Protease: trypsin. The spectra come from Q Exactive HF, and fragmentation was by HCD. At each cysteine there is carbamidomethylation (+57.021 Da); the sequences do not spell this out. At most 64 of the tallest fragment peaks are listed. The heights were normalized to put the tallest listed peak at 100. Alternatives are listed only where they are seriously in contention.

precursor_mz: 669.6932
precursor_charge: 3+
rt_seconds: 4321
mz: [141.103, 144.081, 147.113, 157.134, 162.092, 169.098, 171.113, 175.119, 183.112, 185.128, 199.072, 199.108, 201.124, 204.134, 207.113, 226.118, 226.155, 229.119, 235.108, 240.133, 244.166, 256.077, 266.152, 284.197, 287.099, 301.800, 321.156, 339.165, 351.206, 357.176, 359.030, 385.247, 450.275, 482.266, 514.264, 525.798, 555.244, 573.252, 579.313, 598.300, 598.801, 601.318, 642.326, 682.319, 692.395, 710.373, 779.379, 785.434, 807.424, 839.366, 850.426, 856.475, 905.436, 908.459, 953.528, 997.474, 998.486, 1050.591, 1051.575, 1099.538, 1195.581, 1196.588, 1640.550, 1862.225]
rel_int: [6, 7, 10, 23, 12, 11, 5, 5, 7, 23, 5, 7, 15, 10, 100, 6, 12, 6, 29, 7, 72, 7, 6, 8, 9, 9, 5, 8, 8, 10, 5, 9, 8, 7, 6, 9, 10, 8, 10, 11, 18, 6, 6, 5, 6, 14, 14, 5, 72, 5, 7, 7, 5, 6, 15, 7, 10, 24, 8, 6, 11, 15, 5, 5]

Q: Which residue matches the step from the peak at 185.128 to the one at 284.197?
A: The peaks are 99.069 apart, matching valine (V) with residue mass 99.068.

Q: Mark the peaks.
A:
m/z 147.113: y1 +K
m/z 244.166: y2 +P
m/z 601.318: y5 +ELD
m/z 785.434: y7 +AL
m/z 856.475: y8 +A
m/z 953.528: y9 +P
m/z 1050.591: y10 +P
m/z 525.798: y10(2+)
m/z 185.128: b2 +AL
m/z 284.197: b3 +V
m/z 385.247: b4 +T
m/z 226.155: y2-H2O
m/z 157.134: a2
m/z 240.133: int. PAA
m/z 266.152: int. PPA
m/z 357.176: int. TPAS
m/z 450.275: int. PPAAL
m/z 573.252: int. PASTSE
m/z 579.313: int. PPAALE

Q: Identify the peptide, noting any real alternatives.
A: ALVTPASTSEPPAALELDPK
Confidence: 99%